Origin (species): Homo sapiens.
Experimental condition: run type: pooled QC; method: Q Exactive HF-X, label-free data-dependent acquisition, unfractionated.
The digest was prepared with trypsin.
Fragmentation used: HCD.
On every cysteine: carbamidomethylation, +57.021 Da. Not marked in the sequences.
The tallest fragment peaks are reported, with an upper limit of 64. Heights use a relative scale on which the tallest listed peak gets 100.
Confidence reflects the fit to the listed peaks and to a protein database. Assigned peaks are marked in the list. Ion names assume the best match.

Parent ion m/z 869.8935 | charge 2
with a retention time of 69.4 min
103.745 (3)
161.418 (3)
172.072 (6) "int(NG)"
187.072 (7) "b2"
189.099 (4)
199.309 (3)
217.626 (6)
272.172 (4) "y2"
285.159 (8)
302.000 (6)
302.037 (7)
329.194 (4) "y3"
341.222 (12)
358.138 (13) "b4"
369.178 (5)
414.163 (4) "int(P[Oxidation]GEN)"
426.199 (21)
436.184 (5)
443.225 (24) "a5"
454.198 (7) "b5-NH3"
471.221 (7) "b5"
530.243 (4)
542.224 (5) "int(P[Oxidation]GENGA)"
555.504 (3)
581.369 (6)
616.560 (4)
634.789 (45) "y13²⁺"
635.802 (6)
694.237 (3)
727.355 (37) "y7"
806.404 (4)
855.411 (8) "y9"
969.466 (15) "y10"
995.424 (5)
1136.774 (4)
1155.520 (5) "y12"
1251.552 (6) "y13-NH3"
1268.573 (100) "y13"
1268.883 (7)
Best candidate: GENGLP[Oxidation]GENGAP[Oxidation]GPMGPR
Estimated confidence: 0.70
Lower-ranked matches: GENGLP[Oxidation]GENGAPGPM[Oxidation]GPR (confidence 0.15); something else (confidence 0.15)
Taxon: Homo sapiens